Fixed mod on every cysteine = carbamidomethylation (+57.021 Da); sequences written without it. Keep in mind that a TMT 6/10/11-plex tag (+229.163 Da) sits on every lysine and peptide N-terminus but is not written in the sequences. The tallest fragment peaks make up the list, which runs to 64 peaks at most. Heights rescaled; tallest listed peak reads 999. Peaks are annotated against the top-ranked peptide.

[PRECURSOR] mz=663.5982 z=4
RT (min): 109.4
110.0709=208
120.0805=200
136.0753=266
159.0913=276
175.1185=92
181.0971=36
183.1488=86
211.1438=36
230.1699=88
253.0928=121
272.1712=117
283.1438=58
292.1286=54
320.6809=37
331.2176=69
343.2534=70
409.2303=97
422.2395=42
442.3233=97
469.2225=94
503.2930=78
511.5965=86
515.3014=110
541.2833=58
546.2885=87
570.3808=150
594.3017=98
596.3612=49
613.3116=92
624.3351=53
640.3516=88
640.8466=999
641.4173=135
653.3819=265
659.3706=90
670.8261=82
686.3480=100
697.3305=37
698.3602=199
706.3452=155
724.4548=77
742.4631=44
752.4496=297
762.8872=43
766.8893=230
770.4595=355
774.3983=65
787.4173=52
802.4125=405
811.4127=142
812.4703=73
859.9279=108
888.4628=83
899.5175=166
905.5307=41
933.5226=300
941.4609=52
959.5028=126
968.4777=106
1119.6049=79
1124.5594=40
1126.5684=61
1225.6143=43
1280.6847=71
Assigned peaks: {"110.0709": "imm H", "136.0753": "imm Y", "159.0913": "imm W", "175.1185": "y(1)", "183.1488": "internal-PI-CO", "211.1438": "internal-PI", "230.1699": "tag ion", "253.0928": "internal-HD", "343.2534": "b(1)", "442.3233": "b(2)", "469.2225": "y(3)", "511.5965": "y(10)^3", "570.3808": "b(3)", "640.8466": "y(8)^2", "641.4173": "b(4)", "686.3480": "b(9)^2", "698.3602": "y(9)^2", "742.4631": "a(5)", "752.4496": "b(5)-H2O", "766.8893": "y(10)^2", "770.4595": "b(5)", "812.4703": "internal-PIKED", "859.9279": "y(11)^2", "905.5307": "a(6)", "933.5226": "b(6)", "941.4609": "y(12)^2", "1119.6049": "b(7)", "1280.6847": "y(8)"}
Match: LVQAEYWHDPIKEDMYR, 99%
PTMs: only the fixed ones | Matched intensity: 58% | Backbone bonds with an ion: 11 of 16 | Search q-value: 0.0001 | Protein: Palmitoyl-protein thioesterase 1 (PPT1, A0ABI8AIZ6) | Protein's organism: Felis catus

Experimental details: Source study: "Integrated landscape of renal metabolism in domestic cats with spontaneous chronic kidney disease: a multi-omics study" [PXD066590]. Sampled organism(s): Felis catus. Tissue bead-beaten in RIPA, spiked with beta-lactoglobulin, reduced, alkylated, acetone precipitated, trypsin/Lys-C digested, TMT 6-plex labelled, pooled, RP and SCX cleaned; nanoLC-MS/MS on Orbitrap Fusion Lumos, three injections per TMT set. Experimental condition: material: kidney medulla. Digested with trypsin. The peptides were measured on Orbitrap Fusion Lumos.